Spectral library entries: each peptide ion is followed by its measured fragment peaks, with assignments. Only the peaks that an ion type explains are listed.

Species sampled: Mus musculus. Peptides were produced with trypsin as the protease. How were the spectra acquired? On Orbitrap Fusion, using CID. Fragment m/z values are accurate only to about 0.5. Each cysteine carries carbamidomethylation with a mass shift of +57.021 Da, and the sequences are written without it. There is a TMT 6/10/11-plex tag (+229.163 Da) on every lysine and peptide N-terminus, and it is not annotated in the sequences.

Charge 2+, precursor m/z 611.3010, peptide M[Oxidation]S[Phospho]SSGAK
376.2   0.02 = y1
446.2   0.04 = b2-H3PO4
504.3   0.02 = y3
533.3   0.01 = b3-H3PO4
544.2   0.03 = b2
562.3   1.00 = precursor-H3PO4^2
591.4   0.02 = y4
602.3   0.10 = precursor-H2O^2
678.4   0.08 = y5
Confidence: very strong